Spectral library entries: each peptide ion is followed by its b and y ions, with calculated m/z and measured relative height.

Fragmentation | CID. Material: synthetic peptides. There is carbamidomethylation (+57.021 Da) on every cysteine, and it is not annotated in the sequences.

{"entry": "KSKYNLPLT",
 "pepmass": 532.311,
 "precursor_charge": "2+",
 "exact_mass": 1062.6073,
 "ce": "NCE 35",
 "mzs": [216.134,233.150,330.202,344.229,416.240,424.747,443.286,468.263,472.782,507.293,621.336,720.393,734.420,831.472,848.488,935.520,944.556],
 "intensities": [20,20,220,30,100,20,60,50,999,40,40,20,500,40,40,170,70],
 "ann": ["b_2","y_2","y_3","b_3","b_7^2","y_7^2","y_4","y_8^2","b_8^2","b_4","b_5","y_6","b_6","b_7","y_7","y_8","b_8"]}

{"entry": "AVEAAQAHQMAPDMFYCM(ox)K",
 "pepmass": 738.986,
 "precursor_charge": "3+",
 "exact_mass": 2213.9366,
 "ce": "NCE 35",
 "mzs": [300.155,371.193,382.659,389.696,442.230,454.179,505.693,519.245,554.764,570.288,589.738,603.290,617.242,641.325,655.258,660.804,719.287,726.324,764.311,787.817,799.858,823.335,881.390,887.364,895.351,906.443,922.883,958.402,961.405,1010.378,1022.923,1034.923,1037.483,1107.431,1108.520,1178.468],
 "intensities": [10,20,20,10,20,50,50,130,999,20,60,30,130,20,10,40,20,80,110,20,100,70,90,70,40,20,70,160,10,50,460,20,60,420,569,70],
 "ann": ["b_3","b_4","y_5^2","b_8^2","b_5","y_3","y_7^2","b_10^2","b_11^2","b_6","y_9^2","b_12^2","y_4","b_7","y_10^2","b_13^2","y_11^2","b_14^2","y_5","y_12^2","b_15^2","y_13^2","b_16^2","y_14^2","y_6","b_9","y_15^2","y_16^2","b_17^2","y_7","y_17^2","b_18^2","b_10","y_8","b_11","y_9"]}

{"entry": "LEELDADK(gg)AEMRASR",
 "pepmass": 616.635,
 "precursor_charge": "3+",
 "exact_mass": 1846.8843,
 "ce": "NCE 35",
 "mzs": [243.134,310.668,372.177,375.190,410.708,485.261,531.777,589.291,600.288,624.809,682.323,738.865,786.352,803.386,867.907],
 "intensities": [140,30,80,10,20,40,160,70,30,130,330,270,20,999,240],
 "ann": ["b_2","y_5^2","b_3","y_6^2","y_7^2","b_4","y_8^2","y_9^2","b_5","y_10^2","y_11^2","y_12^2","b_7","y_13^2","y_14^2"]}

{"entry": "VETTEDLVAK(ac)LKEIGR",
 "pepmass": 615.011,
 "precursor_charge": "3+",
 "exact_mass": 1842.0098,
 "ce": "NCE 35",
 "mzs": [229.118,330.166,443.279,474.267,478.798,528.332,584.874,642.388,706.909,757.433,807.957,872.478],
 "intensities": [90,20,30,30,50,50,50,110,130,200,999,60],
 "ann": ["b_2","b_3","y_7^2","y_4","y_8^2","y_9^2","y_10^2","y_11^2","y_12^2","y_13^2","y_14^2","y_15^2"]}

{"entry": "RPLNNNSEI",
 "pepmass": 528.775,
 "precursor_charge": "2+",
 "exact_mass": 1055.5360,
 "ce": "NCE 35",
 "mzs": [254.161,261.145,348.177,355.191,367.245,398.707,462.219,463.228,481.288,576.262,595.331,690.305,709.374,796.406,803.389,925.449],
 "intensities": [50,30,20,30,50,90,30,999,40,20,30,20,110,190,30,370],
 "ann": ["b_2","y_2","y_3","b_6^2","b_3","b_7^2","y_4","b_8^2","b_4","y_5","b_5","y_6","b_6","b_7","y_7","b_8"]}

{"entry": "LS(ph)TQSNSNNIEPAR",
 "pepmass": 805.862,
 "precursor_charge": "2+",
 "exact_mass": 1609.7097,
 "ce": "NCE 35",
 "mzs": [343.209,407.214,450.730,472.251,507.752,510.196,551.268,585.336,597.228,615.297,665.821,699.378,711.271,798.303,813.421,900.453,912.346,1014.496,1026.389,1101.528,1139.473,1229.587,1268.516,1330.635,1436.605],
 "intensities": [999,10,20,899,10,60,30,160,20,50,120,150,120,10,110,250,30,180,30,220,120,50,200,20,20],
 "ann": ["y_3","y_7^2","y_8^2","y_4","y_9^2","b_4","y_10^2","y_5","b_5","y_11^2","y_12^2","y_6","b_6","b_7","y_7","y_8","b_8","y_9","b_9","y_10","b_10","y_11","b_11","y_12","b_13"]}

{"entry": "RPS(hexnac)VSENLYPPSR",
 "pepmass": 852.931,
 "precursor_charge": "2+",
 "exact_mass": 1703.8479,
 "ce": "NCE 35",
 "mzs": [254.161,359.204,423.727,430.211,456.257,531.764,543.775,619.320,625.307,643.341,673.833,722.359,730.373,732.404,765.875,774.881,846.447,859.416,973.458,975.489,1062.521,1086.543,1161.590,1249.606,1346.659,1443.711,1451.701,1530.743,1548.754],
 "intensities": [30,30,20,30,400,10,20,120,10,60,30,400,60,100,40,40,200,70,70,50,170,150,100,999,50,30,60,110,390],
 "ann": ["b_2","y_3","y_7^2","b_6^2","y_4","y_9^2","b_8^2","y_5","b_9^2","b_4","b_10^2","b_11^2","b_5","y_6","b_12^2","y_12^2","y_7","b_6","b_7","y_8","y_9","b_8","y_10","b_9","b_10","b_11","y_11","b_12","y_12"]}

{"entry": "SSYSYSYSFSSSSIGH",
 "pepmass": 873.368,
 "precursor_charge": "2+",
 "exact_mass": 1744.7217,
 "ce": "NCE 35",
 "mzs": [326.182,338.135,411.193,413.214,425.167,454.709,500.246,536.241,579.757,587.278,588.230,661.288,674.310,675.262,704.804,786.336,821.379,829.852,838.325,908.411,925.357,1071.474,1072.426,1158.506,1159.458,1246.490,1321.570,1333.522,1408.602,1420.554,1533.638,1590.659],
 "intensities": [30,30,10,150,100,40,130,20,40,390,150,40,769,180,100,509,709,230,180,979,90,619,240,999,440,30,210,50,180,40,20,20],
 "ann": ["y_3","b_3","y_8^2","y_4","b_4","y_9^2","y_5","y_10^2","y_11^2","y_6","b_5","y_12^2","y_7","b_6","y_13^2","y_14^2","y_8","y_15^2","b_7","y_9","b_8","y_10","b_9","y_11","b_10","b_11","y_12","b_12","y_13","b_13","b_14","b_15"]}

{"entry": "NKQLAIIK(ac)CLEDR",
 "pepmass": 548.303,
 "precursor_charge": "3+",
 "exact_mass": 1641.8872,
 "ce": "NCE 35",
 "mzs": [175.119,243.145,278.166,290.146,334.708,346.655,371.204,391.250,419.188,431.708,476.303,484.288,488.250,532.273,555.325,556.318,580.311,612.860,636.853,668.409,677.382,692.303,700.882,734.895,764.929,781.493,862.409,951.599,975.493],
 "intensities": [105,26,53,210,158,237,53,237,473,421,894,237,921,316,237,105,263,316,26,999,421,815,79,237,105,237,395,79,158],
 "ann": ["y_1","b_2","b_5^2","y_2","b_6^2","y_5^2","b_3","b_7^2","y_3","y_6^2","b_8^2","b_4","y_7^2","y_4","b_5","b_9^2","y_9^2","b_10^2","y_10^2","b_6","b_11^2","y_5","y_11^2","b_12^2","y_12^2","b_7","y_6","b_8","y_7"]}

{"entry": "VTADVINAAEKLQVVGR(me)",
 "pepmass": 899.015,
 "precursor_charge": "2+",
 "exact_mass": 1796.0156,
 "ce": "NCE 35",
 "mzs": [345.224,387.187,444.293,486.256,507.309,542.827,572.352,599.340,613.343,656.391,677.372,685.436,705.925,713.383,726.906,763.438,776.441,784.420,798.957,804.951,813.531,849.481,855.457,942.573,984.500,1013.610,1084.647,1112.595,1198.690,1225.679,1311.774,1353.737,1410.843,1452.806,1525.870,1551.874,1596.907,1608.896],
 "intensities": [60,120,110,130,30,40,210,190,230,190,70,490,509,50,70,120,60,100,240,20,659,150,150,410,150,729,460,40,999,160,569,60,40,70,20,80,20,40],
 "ann": ["y_3","b_4","y_4","b_5","y_9^2","y_10^2","y_5","b_6","b_12^2","y_12^2","b_13^2","y_6","y_13^2","b_7","b_14^2","y_14^2","b_15^2","b_8","y_15^2","b_16^2","y_7","y_16^2","b_9","y_8","b_10","y_9","y_10","b_11","y_11","b_12","y_12","b_13","y_13","b_14","y_14","b_15","y_15","b_16"]}

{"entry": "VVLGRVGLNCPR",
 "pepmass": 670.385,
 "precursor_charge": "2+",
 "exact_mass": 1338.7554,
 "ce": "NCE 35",
 "mzs": [199.144,272.172,312.228,312.713,341.224,358.679,369.250,397.766,408.213,432.202,454.787,486.264,514.775,525.351,534.803,546.245,571.317,583.329,620.851,624.419,659.329,681.441,716.351,794.525,815.419,908.568,1028.542,1068.598,1165.651],
 "intensities": [90,200,80,30,40,30,50,70,20,160,20,80,90,430,80,260,240,70,140,380,190,110,949,170,999,370,20,450,140],
 "ann": ["b_2","y_2","b_3","b_6^2","b_7^2","y_6^2","b_4","b_8^2","y_7^2","y_3","b_9^2","y_8^2","y_9^2","b_5","b_10^2","y_4","y_10^2","b_11^2","y_11^2","b_6","y_5","b_7","y_6","b_8","y_7","b_9","y_9","b_10","b_11"]}

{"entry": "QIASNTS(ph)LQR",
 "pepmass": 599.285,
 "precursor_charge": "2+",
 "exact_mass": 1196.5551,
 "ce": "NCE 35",
 "mzs": [175.119,242.150,303.178,313.187,342.657,399.679,400.219,416.262,443.195,478.714,514.262,535.255,583.260,615.310,684.308,782.308,798.351,885.383,895.392,956.420,1023.451,1069.504],
 "intensities": [120,210,420,180,30,70,90,250,490,999,120,250,579,40,529,120,470,659,30,789,80,30],
 "ann": ["y_1","b_2","y_2","b_3","y_5^2","y_6^2","b_4","y_3","y_7^2","y_8^2","b_5","y_9^2","y_4","b_6","y_5","b_7","y_6","y_7","b_8","y_8","b_9","y_9"]}